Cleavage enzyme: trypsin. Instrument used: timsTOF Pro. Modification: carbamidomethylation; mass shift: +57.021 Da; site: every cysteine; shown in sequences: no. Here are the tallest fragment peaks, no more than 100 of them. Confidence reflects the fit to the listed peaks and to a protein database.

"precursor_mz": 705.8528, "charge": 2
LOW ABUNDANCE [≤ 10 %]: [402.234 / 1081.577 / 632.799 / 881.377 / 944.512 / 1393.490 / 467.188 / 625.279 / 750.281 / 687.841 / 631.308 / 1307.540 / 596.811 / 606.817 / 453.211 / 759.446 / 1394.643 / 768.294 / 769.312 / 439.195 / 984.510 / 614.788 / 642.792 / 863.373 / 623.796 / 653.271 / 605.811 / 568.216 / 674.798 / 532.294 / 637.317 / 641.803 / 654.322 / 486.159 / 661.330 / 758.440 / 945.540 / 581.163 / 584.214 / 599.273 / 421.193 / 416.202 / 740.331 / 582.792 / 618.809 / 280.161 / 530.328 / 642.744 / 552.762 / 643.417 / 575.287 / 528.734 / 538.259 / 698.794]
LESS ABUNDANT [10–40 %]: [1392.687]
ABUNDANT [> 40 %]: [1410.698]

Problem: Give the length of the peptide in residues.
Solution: Its length is 12 residues.

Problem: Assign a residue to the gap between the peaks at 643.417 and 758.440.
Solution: They sit 115.023 apart, and that matches aspartate (D) (residue mass 115.027).

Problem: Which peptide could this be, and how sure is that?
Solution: EAEHWDIKPASK (very strong, 99%)

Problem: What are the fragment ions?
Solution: 402.234 = y4+ | 439.195 = a4+ | 467.188 = b4+ | 530.328 = y5+ | 568.216 = int(EHWD) | 596.811 = y10-H2O++ | 605.811 = y10++ | 623.796 = b11-H2O++ | 632.799 = b11++ | 643.417 = y6+ | 653.271 = b5+ | 750.281 = b6-H2O+ | 758.440 = y7+ | 768.294 = b6+ | 863.373 = b7-H2O+ | 881.377 = b7+ | 944.512 = y8+ | 1081.577 = y9+ | 1410.698 = prec+